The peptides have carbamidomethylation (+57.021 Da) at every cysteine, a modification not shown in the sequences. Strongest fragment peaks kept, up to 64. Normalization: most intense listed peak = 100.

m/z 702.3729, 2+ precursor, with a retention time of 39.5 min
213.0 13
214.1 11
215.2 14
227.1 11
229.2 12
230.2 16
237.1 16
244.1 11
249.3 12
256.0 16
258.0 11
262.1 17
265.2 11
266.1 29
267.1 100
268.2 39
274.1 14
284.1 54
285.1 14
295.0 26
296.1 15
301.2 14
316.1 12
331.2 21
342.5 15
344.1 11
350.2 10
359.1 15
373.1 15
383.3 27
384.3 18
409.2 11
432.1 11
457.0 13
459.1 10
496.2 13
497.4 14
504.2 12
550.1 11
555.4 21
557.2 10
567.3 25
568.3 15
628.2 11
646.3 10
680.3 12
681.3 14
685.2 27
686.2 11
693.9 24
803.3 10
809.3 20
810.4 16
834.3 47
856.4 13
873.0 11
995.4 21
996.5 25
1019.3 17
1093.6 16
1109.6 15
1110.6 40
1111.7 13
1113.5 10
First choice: FFNGEELAIVHK (firm, 99%)
PTMs: none
Molecular formula: C66H98N16O18
Explained intensity: 32%
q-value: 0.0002
From protein: SPbeta prophage-derived uncharacterized protein YorC (yorC, O31910)
Protein positions: 82-93
Species: Bacillus subtilis
Marked peaks: y2 = 284.1, y3 = 383.3, y4 = 496.2, y5 = 567.3, y6 = 680.3, y7 = 809.3, y9 = 995.4, y10 = 1109.6, y10++ = 555.4, b2 = 295.0, b3 = 409.2, y2-H2O = 266.1, a2 = 267.1

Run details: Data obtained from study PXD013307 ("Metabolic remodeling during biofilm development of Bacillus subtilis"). Taxon: Bacillus subtilis subsp. subtilis NCIB 3610 = ATCC 6051 = DSM 10. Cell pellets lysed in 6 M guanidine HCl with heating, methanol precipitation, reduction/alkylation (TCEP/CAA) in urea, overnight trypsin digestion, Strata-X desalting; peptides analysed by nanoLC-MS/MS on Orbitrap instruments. Sample conditions: strain: NCIB 3610; material: pellicle biofilm cells; time: 28 h. Digestion enzyme: trypsin. Fragmentation: HCD. Fragment masses are of low resolution, good to about 0.5 m/z.